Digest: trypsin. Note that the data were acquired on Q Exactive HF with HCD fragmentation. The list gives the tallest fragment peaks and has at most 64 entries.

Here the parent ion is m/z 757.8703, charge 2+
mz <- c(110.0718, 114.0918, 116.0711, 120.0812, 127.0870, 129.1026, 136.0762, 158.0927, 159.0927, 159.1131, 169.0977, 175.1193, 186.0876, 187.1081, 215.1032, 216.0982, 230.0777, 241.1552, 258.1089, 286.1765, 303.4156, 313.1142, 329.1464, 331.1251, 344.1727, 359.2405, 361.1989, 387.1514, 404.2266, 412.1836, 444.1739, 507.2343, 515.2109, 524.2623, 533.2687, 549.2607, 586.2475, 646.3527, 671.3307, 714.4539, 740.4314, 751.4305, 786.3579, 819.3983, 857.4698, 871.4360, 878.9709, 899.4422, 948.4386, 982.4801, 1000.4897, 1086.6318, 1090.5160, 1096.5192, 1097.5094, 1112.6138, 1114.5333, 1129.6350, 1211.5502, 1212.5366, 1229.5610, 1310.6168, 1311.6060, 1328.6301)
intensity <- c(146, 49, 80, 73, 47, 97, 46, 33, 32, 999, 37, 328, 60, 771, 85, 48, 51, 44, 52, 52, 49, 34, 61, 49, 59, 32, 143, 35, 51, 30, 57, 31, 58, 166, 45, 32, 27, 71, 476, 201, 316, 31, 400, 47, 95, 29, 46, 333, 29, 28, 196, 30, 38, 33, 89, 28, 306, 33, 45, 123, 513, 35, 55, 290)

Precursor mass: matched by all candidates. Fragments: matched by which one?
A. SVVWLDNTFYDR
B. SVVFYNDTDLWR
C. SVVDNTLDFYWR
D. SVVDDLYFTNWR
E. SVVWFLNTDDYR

C, namely SVVDNTLDFYWR.

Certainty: 0.99
Fragment assignments: 159.1131 -> a2, 187.1081 -> b2, 1229.5610 -> y9, 671.3307 -> y4, 786.3579 -> y5, 899.4422 -> y6, 175.1193 -> y1, 1114.5333 -> y8, 1328.6301 -> y10, 1000.4897 -> y7, 524.2623 -> y3, 361.1989 -> y2, 1212.5366 -> y9-NH3, 1097.5094 -> y8-NH3, 215.1032 -> int(VD), 120.0812 -> F immonium, 329.1464 -> int(VDN), 344.1727 -> y2-NH3, 1311.6060 -> y10-NH3, 286.1765 -> b3, 230.0777 -> int(DN), 331.1251 -> int(DNT), 216.0982 -> int(NT), 136.0762 -> Y immonium, 1211.5502 -> y9-H2O, 169.0977 -> b2-H2O, 1310.6168 -> y10-H2O, 313.1142 -> int(DNT-H2O), 158.0927 -> y1-NH3, 1096.5192 -> y8-H2O, 549.2607 -> y8-NH3 2+, 159.0927 -> W immonium, 507.2343 -> y3-NH3, 982.4801 -> y7-H2O